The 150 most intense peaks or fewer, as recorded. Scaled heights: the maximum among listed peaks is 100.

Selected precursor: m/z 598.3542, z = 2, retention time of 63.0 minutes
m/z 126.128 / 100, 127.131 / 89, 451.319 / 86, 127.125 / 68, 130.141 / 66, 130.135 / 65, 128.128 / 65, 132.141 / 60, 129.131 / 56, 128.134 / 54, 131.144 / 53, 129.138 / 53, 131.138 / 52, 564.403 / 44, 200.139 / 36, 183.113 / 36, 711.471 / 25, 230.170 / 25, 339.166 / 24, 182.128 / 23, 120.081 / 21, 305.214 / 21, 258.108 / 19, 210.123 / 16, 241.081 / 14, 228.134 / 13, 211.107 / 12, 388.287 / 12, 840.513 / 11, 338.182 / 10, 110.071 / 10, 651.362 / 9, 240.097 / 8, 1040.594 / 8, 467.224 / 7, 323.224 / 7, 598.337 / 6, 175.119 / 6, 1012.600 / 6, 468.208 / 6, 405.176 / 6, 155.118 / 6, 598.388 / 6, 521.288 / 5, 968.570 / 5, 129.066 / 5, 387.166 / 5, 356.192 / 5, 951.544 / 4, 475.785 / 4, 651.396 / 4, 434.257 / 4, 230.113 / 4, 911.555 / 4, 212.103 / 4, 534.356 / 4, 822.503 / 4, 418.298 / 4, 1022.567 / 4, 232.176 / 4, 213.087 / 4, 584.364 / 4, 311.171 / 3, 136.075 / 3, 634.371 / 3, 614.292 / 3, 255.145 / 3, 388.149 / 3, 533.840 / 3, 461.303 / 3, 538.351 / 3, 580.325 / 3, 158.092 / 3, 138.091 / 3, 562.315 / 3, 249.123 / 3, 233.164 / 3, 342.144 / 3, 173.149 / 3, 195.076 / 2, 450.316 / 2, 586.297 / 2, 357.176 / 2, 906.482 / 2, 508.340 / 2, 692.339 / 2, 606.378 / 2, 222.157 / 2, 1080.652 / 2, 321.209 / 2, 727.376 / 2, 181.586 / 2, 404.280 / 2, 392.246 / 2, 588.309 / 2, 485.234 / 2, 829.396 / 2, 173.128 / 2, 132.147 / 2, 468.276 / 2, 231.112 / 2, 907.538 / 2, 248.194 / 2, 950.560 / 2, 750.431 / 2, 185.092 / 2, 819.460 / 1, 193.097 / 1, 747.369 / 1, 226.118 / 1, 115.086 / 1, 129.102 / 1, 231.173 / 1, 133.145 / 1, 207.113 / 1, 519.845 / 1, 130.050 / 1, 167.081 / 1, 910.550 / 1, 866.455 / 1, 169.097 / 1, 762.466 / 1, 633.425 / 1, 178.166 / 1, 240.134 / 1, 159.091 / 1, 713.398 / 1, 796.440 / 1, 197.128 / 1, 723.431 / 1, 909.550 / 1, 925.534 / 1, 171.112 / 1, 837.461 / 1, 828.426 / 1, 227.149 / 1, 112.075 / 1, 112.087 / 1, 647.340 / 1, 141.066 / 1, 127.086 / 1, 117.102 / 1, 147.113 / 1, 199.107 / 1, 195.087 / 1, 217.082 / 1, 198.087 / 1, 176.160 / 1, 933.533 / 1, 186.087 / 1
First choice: QVQEFLK[+304.2071] (confidence 0.99)
Modifications: a TMTpro tag on K7; Formula: C49[13C]7H91N11[15N]2O15; Theoretical neutral mass: 1194.6933 Da; Protein match: Protein disulfide-isomerase A4 (Pdia4, P08003); Residues: 288-294; Measured neutral mass: 1194.694 Da
Fragment assignments: {"120.081": "imm(F)", "126.128": "reporter", "127.125": "reporter", "127.131": "reporter", "128.128": "reporter", "128.134": "reporter", "129.131": "reporter", "129.138": "reporter", "130.135": "reporter", "130.141": "reporter", "131.138": "reporter", "131.144": "reporter", "132.141": "reporter", "132.147": "reporter", "133.145": "reporter", "200.139": "a2", "210.123": "b2-18", "211.107": "b2-17", "228.134": "b2", "230.113": "internal QE-28", "240.097": "internal QE-18", "258.108": "internal QE", "305.214": "tag ion", "338.182": "b3-18", "339.166": "b3-17", "356.192": "b3", "357.176": "internal VQE", "387.166": "internal QEF-18", "405.176": "internal QEF", "451.319": "y1", "467.224": "b4-18", "468.208": "b4-17", "475.785": "y5-18^2+", "485.234": "b4", "564.403": "y2", "614.292": "b5-18", "711.471": "y3", "727.376": "b6-18", "822.503": "y4-18", "840.513": "y4", "950.560": "y5-18", "951.544": "y5-17", "968.570": "y5"}

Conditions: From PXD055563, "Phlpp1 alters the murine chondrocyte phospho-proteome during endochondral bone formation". The biological source of the sample is Mus musculus. Digested with trypsin. Instrument for these spectra: Orbitrap Fusion Lumos.